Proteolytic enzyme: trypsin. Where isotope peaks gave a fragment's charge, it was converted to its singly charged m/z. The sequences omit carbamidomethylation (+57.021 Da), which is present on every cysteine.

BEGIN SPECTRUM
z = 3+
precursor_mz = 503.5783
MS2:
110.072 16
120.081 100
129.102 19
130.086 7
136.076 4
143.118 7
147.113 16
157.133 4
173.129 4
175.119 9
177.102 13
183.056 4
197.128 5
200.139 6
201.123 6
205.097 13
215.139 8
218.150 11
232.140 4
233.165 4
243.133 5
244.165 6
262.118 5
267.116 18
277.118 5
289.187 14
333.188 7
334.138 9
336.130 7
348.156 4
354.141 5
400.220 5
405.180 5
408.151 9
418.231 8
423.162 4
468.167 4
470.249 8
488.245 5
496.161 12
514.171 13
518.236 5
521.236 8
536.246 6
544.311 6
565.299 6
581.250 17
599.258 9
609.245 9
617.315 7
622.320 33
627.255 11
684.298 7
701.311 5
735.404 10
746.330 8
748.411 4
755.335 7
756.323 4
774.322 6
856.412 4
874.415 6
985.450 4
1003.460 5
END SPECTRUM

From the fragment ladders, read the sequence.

With m/z 503.5783 and charge 3+, the precursor has a neutral mass of 1507.713 Da.

y ions in order from the C-terminus, measured from water plus a proton (19.018):
y1 147.113: +128.095 = K
y2 218.150: +71.037 = A
y3 289.187: +71.037 = A
y4 418.231: +129.044 = E
y5 565.299: +147.068 = F
y6 622.320: +57.021 = G
y7 735.404: +113.084 = L/I
How far from the last y ion to MH+? 773.32 = an unread stretch

b ladder (N-terminus first), start = proton (1.007):
b? 354.141: +353.134 = an unread stretch
b? 514.171: +160.030 = C(+57.02)
b? 627.255: +113.084 = L/I
b? 774.322: +147.067 = F

Reading, N- to C-terminus: [353.134]CLFLGFEAAK (unresolved stretches are given as masses). L is written for L/I.

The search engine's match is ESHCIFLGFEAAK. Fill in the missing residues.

ESH weighs 353.134, for the gap of 353.134.
The whole peptide comes to 1507.713 Da, against 1507.713 measured.

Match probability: 99%
Labelled peaks: Imm-H (110.07) | Imm-F (120.08) | y1-H2O+ (129.10) | y1-NH3+ (130.09) | y1+ (147.11) | internal GF-CO (177.10) | y2-H2O+ (200.14) | y2-NH3+ (201.12) | internal GF (205.10) | y2+ (218.15) | internal FE (277.12) | y3+ (289.19) | internal GFE (334.14) | b3-H2O+ (336.13) | internal FEA (348.16) | b3+ (354.14) | y4-H2O+ (400.22) | internal GFEA (405.18) | y4+ (418.23) | b4-H2O+ (496.16) | b4+ (514.17) | y5+ (565.30) | a5+ (599.26) | b5-H2O+ (609.25) | y6+ (622.32) | b5+ (627.26) | y7+ (735.40) | a6+ (746.33) | b6+ (774.32)